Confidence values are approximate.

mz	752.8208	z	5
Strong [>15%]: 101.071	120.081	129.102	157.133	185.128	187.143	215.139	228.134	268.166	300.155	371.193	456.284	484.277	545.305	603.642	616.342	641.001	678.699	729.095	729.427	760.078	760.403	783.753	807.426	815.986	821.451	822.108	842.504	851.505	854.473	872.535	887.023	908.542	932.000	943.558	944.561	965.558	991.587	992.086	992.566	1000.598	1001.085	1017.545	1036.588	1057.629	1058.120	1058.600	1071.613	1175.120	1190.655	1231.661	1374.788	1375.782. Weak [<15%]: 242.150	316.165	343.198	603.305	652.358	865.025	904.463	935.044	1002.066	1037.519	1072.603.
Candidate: TKDGKKQEVQDGWIGHIIPFALVQQTLLAADLAR
Reliability: 90%
Modified residues: none
Formula: C170H275N47O49
Error: +5.4 ppm
Explained intensity: 47%
Backbone bonds with an ion: 14 of 33
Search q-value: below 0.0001
Taxon: Akkermansia muciniphila
Precursor neutral mass: 3759.068 Da
Residues the ladder does not order: T1-I14, G15-H16, P19-F20, A30-R34
Ions assigned: 101.07 -> Imm-Q; 120.08 -> Imm-F; 300.16 -> internal-ADL; 316.17 -> internal-PFA; 343.20 -> internal-QTL; 371.19 -> internal-LAAD; 456.28 -> internal-QTLL; 545.31 -> y5; 603.31 -> b16 3+; 603.64 -> b16 3+ isotope; 616.34 -> y6; 641.00 -> b17 3+; 678.70 -> b18 3+; 729.43 -> y7; 760.08 -> b20 3+; 783.75 -> b21 3+; 807.43 -> b14 2+; 821.45 -> b22 3+; 842.50 -> y8; 854.47 -> b23 3+; 904.46 -> b16 2+; 943.56 -> y9; 944.56 -> y9 isotope; 1017.55 -> b18 2+; 1036.59 -> y19-H2O 2+; 1071.61 -> y10; 1072.60 -> b29 3+; 1175.12 -> b21 2+; 1231.66 -> b22 2+

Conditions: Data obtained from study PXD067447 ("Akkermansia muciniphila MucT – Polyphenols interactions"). Organism: Akkermansia muciniphila ATCC BAA-835. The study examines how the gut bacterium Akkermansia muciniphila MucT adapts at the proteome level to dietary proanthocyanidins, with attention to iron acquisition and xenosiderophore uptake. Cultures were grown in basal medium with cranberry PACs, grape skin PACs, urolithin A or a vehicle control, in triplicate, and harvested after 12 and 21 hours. Recorded for this sample: strain: MucT (ATCC BAA-835); material: cells; medium: basal medium; treatment: vehicle control; time: 21 h. The digestion used trypsin. These are HCD spectra acquired on Orbitrap Exploris 480.